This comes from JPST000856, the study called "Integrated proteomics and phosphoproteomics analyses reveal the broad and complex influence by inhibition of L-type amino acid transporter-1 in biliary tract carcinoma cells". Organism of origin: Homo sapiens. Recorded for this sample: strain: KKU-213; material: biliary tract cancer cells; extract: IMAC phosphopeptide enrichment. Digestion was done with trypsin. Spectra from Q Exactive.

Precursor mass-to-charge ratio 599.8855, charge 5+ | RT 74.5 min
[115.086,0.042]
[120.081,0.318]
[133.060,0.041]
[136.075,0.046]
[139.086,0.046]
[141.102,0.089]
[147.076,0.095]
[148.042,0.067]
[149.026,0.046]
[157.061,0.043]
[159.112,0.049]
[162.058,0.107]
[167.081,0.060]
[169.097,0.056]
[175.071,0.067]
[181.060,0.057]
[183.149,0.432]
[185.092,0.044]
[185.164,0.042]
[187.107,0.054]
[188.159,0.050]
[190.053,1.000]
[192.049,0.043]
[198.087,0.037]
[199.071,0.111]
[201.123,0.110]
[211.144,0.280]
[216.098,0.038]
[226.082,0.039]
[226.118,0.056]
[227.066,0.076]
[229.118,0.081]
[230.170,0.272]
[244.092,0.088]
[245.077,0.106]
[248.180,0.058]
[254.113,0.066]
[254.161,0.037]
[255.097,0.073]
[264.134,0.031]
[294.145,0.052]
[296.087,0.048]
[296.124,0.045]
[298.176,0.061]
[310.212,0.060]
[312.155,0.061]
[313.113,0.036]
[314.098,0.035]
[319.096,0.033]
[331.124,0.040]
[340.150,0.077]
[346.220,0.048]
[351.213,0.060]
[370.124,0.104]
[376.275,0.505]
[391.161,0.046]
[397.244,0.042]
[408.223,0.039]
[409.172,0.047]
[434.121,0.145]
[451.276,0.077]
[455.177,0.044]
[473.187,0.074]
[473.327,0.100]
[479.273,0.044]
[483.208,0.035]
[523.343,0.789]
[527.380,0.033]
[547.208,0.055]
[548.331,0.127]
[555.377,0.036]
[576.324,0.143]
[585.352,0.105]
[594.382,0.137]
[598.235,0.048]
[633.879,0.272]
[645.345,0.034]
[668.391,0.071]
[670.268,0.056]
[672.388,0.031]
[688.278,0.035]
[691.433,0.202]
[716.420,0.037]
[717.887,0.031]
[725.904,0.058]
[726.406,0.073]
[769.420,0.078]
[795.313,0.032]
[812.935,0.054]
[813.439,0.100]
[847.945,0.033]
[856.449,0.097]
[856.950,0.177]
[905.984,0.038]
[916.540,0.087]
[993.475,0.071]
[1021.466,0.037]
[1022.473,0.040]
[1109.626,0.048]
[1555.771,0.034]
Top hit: (ac)-M(ox)EDLDQSPLVSSSDS(ph)PPRPQPAFK(tmt)
Estimated confidence: 99%
Competing matches: none
Mods: acetylation on the N-terminus, oxidation on M1, phosphorylation on S15 and a TMT 6/10/11-plex tag on K24
Calculated monoisotopic mass: 2994.3885 Da
Precursor mass error: +0.9 ppm
Backbone bonds with an ion: 11 of 23
Source protein: Reticulon-4 (RTN4, Q9NQC3)
Organism: Homo sapiens
Labelled peaks:
imm. F: 120.081
internal PA-CO: 141.102
internal SS-CO: 147.076
internal SS-H2O: 157.061
internal VS-CO: 159.112
a1: 162.058
internal SP-H2O: 167.081
internal PA: 169.097
internal SS: 175.071
internal PL-CO: 183.149
internal SP: 185.092
internal VS: 187.107
b1: 190.053
internal QS-H2O: 198.087
internal DL-CO: 201.123
internal PL: 211.144
internal QS: 216.098
internal PQ: 226.118
internal ED-H2O: 227.066
internal DL: 229.118
whole tag: 230.170
internal DQ: 244.092
internal ED: 245.077
internal PR: 254.161
b2-CH4SO: 255.097
internal SPL: 298.176
internal PLV: 310.212
internal DQS-H2O: 313.113
b2: 319.096
internal DQS: 331.124
y4²⁺: 346.220
internal PPR: 351.213
b3-CH4SO: 370.124
y1: 376.275
internal SPLV: 397.244
b3: 434.121
internal EDLD: 473.187
internal PRPQ: 479.273
b4-CH4SO: 483.208
y2: 523.343
b4: 547.208
internal PPRPQ: 576.324
y8²⁺: 585.352
y3: 594.382
b5-CH4SO: 598.235
y9²⁺: 633.879
y10-H3PO4²⁺: 668.391
y4: 691.433
y11-H3PO4²⁺: 725.904
y11-H3PO4²⁺+i: 726.406
y12-H3PO4²⁺: 769.420
y13-H3PO4²⁺: 812.935
y13-H3PO4²⁺+i: 813.439
y14-H3PO4²⁺: 856.449
y14-H3PO4²⁺+i: 856.950
y15-H3PO4²⁺: 905.984
y6: 916.540